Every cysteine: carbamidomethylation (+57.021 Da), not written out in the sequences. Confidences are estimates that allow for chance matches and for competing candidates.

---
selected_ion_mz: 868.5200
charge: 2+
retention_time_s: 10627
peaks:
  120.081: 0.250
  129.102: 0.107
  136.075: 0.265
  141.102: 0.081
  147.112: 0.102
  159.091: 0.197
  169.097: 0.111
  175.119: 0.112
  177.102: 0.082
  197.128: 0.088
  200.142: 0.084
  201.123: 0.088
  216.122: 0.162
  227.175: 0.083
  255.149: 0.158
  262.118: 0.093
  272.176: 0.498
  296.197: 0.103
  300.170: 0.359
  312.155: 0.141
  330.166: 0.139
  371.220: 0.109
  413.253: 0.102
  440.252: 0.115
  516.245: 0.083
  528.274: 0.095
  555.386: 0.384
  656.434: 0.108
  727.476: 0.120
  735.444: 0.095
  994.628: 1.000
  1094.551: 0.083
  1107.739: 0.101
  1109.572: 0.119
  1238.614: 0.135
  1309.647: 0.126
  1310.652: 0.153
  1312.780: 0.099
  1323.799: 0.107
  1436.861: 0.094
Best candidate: WLLDTLPAVATPVVLK (0.99)
Molecular formula: C84H138N18O21; Calculated mass: 1735.0284 Da; Precursor mass error: -1.7 ppm; Explained intensity: 63%; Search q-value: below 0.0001; Protein match: Vitellogenin 2 (vtg2, Q1MTC4); Order taken from the database: W1-L2, T5-L6, P7-V9, P12-L15
Matched peaks: 129.102 [y1-H2O]; 141.102 [internal PA-CO]; 147.112 [y1]; 159.091 [imm W]; 169.097 [internal PA]; 197.128 [internal PV]; 227.175 [internal LL]; 272.176 [a2]; 296.197 [internal PVV]; 300.170 [b2]; 312.155 [internal LDT-H2O]; 330.166 [internal LDT]; 413.253 [b3]; 440.252 [internal PAVAT]; 528.274 [b4]; 555.386 [y5]; 656.434 [y6]; 727.476 [y7]; 994.628 [y10]; 1323.799 [y13]; 1436.861 [y14]

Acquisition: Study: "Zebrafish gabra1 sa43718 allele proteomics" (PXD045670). The biological source of the sample is Danio rerio. Conditions of this sample: material: whole brain homogenate. Protease: trypsin. The instrument was Q Exactive.